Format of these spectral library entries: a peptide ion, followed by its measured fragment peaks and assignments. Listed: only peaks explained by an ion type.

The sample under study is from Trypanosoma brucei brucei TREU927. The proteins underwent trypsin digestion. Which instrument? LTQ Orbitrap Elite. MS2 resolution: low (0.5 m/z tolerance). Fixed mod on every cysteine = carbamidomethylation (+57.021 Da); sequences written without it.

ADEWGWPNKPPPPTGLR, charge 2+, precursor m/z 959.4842
834.5	1.000 [y8]
1173.7	0.636 [y11]
866.6	0.391 [y15++]
1174.7	0.314 [y11 13C]
835.5	0.214 [y8 13C]
802.0	0.122 [y14++]
737.5	0.106 [y7]
857.7	0.091 [y15-H2O++]
745.4	0.079 [b6]
640.4	0.069 [y6]
587.5	0.057 [y11++]
559.3	0.051 [b5]
817.6	0.051 [y8-NH3]
541.2	0.049 [b5-H2O]
1156.8	0.045 [y11-NH3]
1076.8	0.039 [y10]
1181.7	0.032 [b10]
746.5	0.029 [b6 13C]
727.5	0.028 [b6-H2O]
1067.6	0.028 [b9-NH3]
526.3	0.027 [y5-NH3]
816.5	0.027 [y8-H2O]
1359.9	0.024 [y12]
738.5	0.023 [y7 13C]
641.4	0.021 [y6 13C]
543.4	0.021 [y5]
Reliability: 0.99

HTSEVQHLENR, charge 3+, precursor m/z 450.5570
444.6	1.000 [precursor-H2O+++]
531.3	0.666 [y4]
607.0	0.559 [y10++]
334.8	0.521 [y5++]
556.5	0.498 [y9++]
401.4	0.378 [b7-H2O++]
522.5	0.337 [b9-H2O++]
668.4	0.324 [y5]
418.3	0.323 [y3]
410.3	0.303 [b7++]
289.2	0.282 [y2]
664.4	0.226 [b6-H2O]
532.3	0.179 [y4 13C]
682.4	0.162 [b6]
239.1	0.153 [b2]
437.2	0.135 [b4-H2O]
175.2	0.118 [y1]
457.8	0.106 [b8-H2O++]
669.4	0.094 [y5 13C]
588.2	0.091 [b10++]
554.4	0.081 [b5]
419.3	0.072 [y3 13C]
665.4	0.062 [b6-H2O 13C]
683.3	0.046 [b6 13C]
455.2	0.044 [b4]
796.5	0.044 [y6]
398.8	0.042 [y6++]
448.3	0.038 [y7++]
801.4	0.038 [b7-H2O]
Reliability: 0.99

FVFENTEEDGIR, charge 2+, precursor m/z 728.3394
605.3	1.000 [y10++]
1209.5	0.668 [y10]
933.4	0.583 [y8]
596.5	0.557 [y10-H2O++]
718.4	0.506 [y6]
1062.5	0.340 [y9]
819.4	0.295 [y7]
1210.6	0.277 [y10 13C]
345.2	0.260 [y3]
247.1	0.230 [b2]
589.3	0.194 [y5]
523.3	0.190 [b4]
219.1	0.172 [a2]
934.4	0.144 [y8 13C]
460.3	0.139 [y4]
1192.5	0.138 [y10-NH3]
915.4	0.122 [y8-H2O]
394.3	0.121 [b3]
637.3	0.108 [b5]
1063.6	0.103 [y9 13C]
1045.5	0.088 [y9-NH3]
1281.6	0.086 [b11]
1111.5	0.084 [b9]
850.5	0.078 [b7-NH3]
1191.6	0.076 [y10-H2O]
700.3	0.064 [y6-H2O]
495.3	0.063 [a4]
996.6	0.056 [b8]
867.3	0.056 [b7]
524.3	0.055 [b4 13C]
801.5	0.050 [y7-H2O]
820.4	0.048 [y7 13C]
1282.7	0.048 [b11 13C]
1044.6	0.045 [y9-H2O]
654.9	0.041 [y11++]
Reliability: 0.99

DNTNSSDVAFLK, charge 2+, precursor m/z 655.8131
646.9	1.000 [precursor-H2O++]
532.4	0.502 [b5]
866.5	0.240 [y8]
980.6	0.207 [y9]
478.3	0.186 [y4]
779.5	0.183 [y7]
407.2	0.147 [y3]
1081.7	0.111 [y10]
230.0	0.105 [b2]
260.1	0.102 [y2]
887.4	0.094 [b9-NH3]
541.5	0.092 [y10++]
577.3	0.078 [y5]
816.4	0.070 [b8-NH3]
867.6	0.069 [y8 13C]
981.6	0.069 [y9 13C]
692.4	0.068 [y6]
780.5	0.063 [y7 13C]
1051.4	0.061 [b10]
1082.6	0.055 [y10 13C]
331.1	0.055 [b3]
427.1	0.052 [b4-H2O]
1164.6	0.052 [b11]
1034.4	0.050 [b10-NH3]
212.1	0.050 [b2-H2O]
314.1	0.044 [b3-NH3]
1033.4	0.043 [b10-H2O]
904.3	0.038 [b9]
Reliability: 0.99

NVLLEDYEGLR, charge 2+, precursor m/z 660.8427
881.5	1.000 [y7]
994.6	0.727 [y8]
1107.7	0.700 [y9]
327.2	0.667 [b3]
651.5	0.470 [precursor-H2O++]
882.5	0.345 [y7 13C]
1108.6	0.294 [y9 13C]
752.4	0.270 [y6]
474.3	0.203 [y4]
214.1	0.200 [b2]
995.6	0.197 [y8 13C]
440.3	0.195 [b4]
569.3	0.144 [b5]
976.6	0.126 [b8]
345.3	0.118 [y3]
753.6	0.116 [y6 13C]
604.1	0.107 [y10++]
309.2	0.079 [b3-H2O]
977.7	0.073 [b8 13C]
1146.6	0.073 [b10]
684.3	0.068 [b6]
Reliability: 0.99